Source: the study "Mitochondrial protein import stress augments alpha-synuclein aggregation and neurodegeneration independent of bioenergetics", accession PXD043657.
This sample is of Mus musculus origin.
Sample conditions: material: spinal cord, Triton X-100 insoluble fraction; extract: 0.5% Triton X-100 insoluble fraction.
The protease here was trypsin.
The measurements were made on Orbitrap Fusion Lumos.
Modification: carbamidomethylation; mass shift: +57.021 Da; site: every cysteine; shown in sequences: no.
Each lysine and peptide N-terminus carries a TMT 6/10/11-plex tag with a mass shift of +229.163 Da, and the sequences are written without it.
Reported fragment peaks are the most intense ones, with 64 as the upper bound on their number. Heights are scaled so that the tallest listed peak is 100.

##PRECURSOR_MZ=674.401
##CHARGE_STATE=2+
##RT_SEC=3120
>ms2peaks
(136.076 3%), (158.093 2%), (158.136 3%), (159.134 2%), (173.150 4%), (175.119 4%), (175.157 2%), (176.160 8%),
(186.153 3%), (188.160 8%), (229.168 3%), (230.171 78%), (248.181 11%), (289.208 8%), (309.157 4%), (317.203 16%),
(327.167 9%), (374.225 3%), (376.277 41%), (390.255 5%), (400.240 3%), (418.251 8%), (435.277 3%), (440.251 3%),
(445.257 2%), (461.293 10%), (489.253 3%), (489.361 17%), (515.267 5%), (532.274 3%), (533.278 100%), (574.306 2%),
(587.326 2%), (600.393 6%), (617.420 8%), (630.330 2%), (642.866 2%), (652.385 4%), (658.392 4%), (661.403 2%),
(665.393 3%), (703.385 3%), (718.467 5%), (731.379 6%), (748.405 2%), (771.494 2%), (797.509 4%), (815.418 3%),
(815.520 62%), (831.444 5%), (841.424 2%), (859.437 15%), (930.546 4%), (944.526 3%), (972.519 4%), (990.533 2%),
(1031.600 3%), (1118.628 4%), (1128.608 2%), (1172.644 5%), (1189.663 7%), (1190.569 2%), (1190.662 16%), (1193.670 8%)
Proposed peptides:
  STDPTQIK (prob. 99%)
Explained intensity: 75% | From protein: AP-3 complex subunit beta-2 (Ap3b2, Q9JME5) | Location: 384-391 | Taxon: Mus musculus | Measured neutral mass: 1346.787 Da | Order not shown by the fragments: none
Matched peaks:
m/z 230.17: cleaved tag
m/z 289.21: a1
m/z 309.16: int(PTQ-H2O)
m/z 317.20: b1
m/z 327.17: int(PTQ)
m/z 376.28: y1
m/z 390.26: a2
m/z 400.24: b2-H2O
m/z 418.25: b2
m/z 440.25: int(PTQI)
m/z 489.36: y2
m/z 515.27: b3-H2O
m/z 533.28: b3
m/z 600.39: y3-NH3
m/z 617.42: y3
m/z 630.33: b4
m/z 665.39: p-H2O²⁺
m/z 703.39: a5
m/z 718.47: y4
m/z 731.38: b5
m/z 797.51: y5-H2O
m/z 815.52: y5
m/z 831.44: a6
m/z 841.42: b6-H2O
m/z 859.44: b6
m/z 930.55: y6
m/z 944.53: a7
m/z 972.52: b7
m/z 1031.60: y7